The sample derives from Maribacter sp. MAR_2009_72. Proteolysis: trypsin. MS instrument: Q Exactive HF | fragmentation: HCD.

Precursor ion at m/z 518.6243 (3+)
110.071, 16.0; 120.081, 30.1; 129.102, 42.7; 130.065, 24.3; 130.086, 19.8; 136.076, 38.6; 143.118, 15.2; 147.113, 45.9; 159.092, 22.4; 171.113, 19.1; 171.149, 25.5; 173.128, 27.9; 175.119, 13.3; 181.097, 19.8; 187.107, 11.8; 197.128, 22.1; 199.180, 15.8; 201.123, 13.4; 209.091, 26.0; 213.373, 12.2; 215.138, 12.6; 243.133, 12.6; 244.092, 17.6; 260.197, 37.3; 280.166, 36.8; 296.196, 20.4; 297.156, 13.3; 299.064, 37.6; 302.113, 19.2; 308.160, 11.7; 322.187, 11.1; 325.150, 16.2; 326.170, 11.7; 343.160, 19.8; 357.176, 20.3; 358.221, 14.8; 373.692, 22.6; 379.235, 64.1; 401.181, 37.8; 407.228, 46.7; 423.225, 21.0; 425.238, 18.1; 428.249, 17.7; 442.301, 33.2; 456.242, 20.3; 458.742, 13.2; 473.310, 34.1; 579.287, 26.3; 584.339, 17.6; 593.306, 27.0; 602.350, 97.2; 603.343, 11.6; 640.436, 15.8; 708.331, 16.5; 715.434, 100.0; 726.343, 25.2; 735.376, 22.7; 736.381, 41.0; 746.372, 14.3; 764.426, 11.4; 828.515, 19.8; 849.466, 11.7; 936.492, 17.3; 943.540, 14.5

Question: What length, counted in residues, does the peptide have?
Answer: Its length is 13 residues.

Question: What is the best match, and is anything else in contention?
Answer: EPVVWDILENVLK (near certain, 99%)

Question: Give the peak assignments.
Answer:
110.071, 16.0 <unassigned>; 120.081, 30.1 <unassigned>; 129.102, 42.7 <y1-18>; 130.065, 24.3 <unassigned>; 130.086, 19.8 <y1-17>; 136.076, 38.6 <unassigned>; 143.118, 15.2 <unassigned>; 147.113, 45.9 <y1>; 159.092, 22.4 <immonium W>; 171.113, 19.1 <unassigned>; 171.149, 25.5 <unassigned>; 173.128, 27.9 <unassigned>; 175.119, 13.3 <unassigned>; 181.097, 19.8 <unassigned>; 187.107, 11.8 <unassigned>; 197.128, 22.1 <unassigned>; 199.180, 15.8 <unassigned>; 201.123, 13.4 <unassigned>; 209.091, 26.0 <b2-18>; 213.373, 12.2 <unassigned>; 215.138, 12.6 <unassigned>; 243.133, 12.6 <unassigned>; 244.092, 17.6 <unassigned>; 260.197, 37.3 <y2>; 280.166, 36.8 <unassigned>; 296.196, 20.4 <int(PVV)>; 297.156, 13.3 <unassigned>; 299.064, 37.6 <unassigned>; 302.113, 19.2 <unassigned>; 308.160, 11.7 <b3-18>; 322.187, 11.1 <unassigned>; 325.150, 16.2 <int(ENV-18)>; 326.170, 11.7 <b3>; 343.160, 19.8 <int(ENV)>; 357.176, 20.3 <int(LEN)>; 358.221, 14.8 <y6^2>; 373.692, 22.6 <unassigned>; 379.235, 64.1 <unassigned>; 401.181, 37.8 <int(VWD)>; 407.228, 46.7 <b4-18>; 423.225, 21.0 <unassigned>; 425.238, 18.1 <b4>; 428.249, 17.7 <unassigned>; 442.301, 33.2 <unassigned>; 456.242, 20.3 <int(LENV)>; 458.742, 13.2 <unassigned>; 473.310, 34.1 <y4>; 579.287, 26.3 <unassigned>; 584.339, 17.6 <y5-18>; 593.306, 27.0 <b5-18>; 602.350, 97.2 <y5>; 603.343, 11.6 <unassigned>; 640.436, 15.8 <unassigned>; 708.331, 16.5 <b6-18>; 715.434, 100.0 <y6>; 726.343, 25.2 <b6>; 735.376, 22.7 <unassigned>; 736.381, 41.0 <unassigned>; 746.372, 14.3 <unassigned>; 764.426, 11.4 <unassigned>; 828.515, 19.8 <y7>; 849.466, 11.7 <unassigned>; 936.492, 17.3 <unassigned>; 943.540, 14.5 <y8>

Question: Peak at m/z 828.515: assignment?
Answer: m/z 828.515 is y7: the last 7 residues (ILENVLK), charge 1+.

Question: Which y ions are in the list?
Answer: y1, y2, y4, y5, y6, y7 and y8.

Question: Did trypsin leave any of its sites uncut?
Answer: It has none.

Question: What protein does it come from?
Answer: DNA-directed RNA polymerase subunit beta' (rpoC, A0ABY0U333, Maribacter dokdonensis), residues 422 to 434; the same sequence is also encoded elsewhere (other genes: 1).